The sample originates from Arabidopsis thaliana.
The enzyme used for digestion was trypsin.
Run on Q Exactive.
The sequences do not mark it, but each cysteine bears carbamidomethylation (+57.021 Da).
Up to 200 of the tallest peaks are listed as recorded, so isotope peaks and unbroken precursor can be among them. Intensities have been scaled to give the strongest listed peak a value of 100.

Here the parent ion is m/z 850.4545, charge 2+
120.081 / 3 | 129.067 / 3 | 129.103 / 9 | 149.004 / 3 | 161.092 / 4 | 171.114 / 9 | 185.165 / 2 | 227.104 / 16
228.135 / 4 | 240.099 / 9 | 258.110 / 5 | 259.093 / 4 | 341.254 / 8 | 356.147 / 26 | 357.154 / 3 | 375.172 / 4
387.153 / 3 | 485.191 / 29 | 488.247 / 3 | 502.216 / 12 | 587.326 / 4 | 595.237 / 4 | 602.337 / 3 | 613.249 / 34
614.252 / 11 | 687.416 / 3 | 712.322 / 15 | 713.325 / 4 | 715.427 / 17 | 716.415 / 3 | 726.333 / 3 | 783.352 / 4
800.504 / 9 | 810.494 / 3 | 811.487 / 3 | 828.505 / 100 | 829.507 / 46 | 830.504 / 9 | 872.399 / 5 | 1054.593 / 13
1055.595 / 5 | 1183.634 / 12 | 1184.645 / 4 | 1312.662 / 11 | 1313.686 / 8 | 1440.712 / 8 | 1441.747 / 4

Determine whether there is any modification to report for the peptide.
No reportable modification.

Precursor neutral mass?
Using (m/z − 1.00728) × 2, the mass is 1698.894 Da.

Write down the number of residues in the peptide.
Peptide length = 15 residues.

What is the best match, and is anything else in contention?
KLVCTLLPEEEQVAA
Confidence: high

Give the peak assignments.
y2 (161.092); internal VA (171.114); internal PE (227.104); internal QV (228.135); internal EQ-18 (240.099); internal EQ (258.110); internal EE (259.093); b3 (341.254); internal PEE (356.147); internal PEE iso1 (357.154); internal CTL (375.172); internal EEQ (387.153); internal PEEE (485.191); b5 (602.337); internal PEEEQ (613.249); internal PEEEQ iso1 (614.252); b6 (715.427); a7 (800.504); b7-18 (810.494); b7-17 (811.487); b7 (828.505); b7 iso1 (829.507); b7 iso2 (830.504); y8 (872.399); b9 (1054.593); b9 iso1 (1055.595); b10 (1183.634); b10 iso1 (1184.645); b11 (1312.662); b12 (1440.712)

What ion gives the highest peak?
That's b7 at m/z 828.505, in other words the first 7 residues (KLVCTLL), charge 1+.

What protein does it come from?
Glycine dehydrogenase (decarboxylating) 1, mitochondrial (GLDP1, Q94B78), residues 1019 to 1033 (shared; other genes: 2).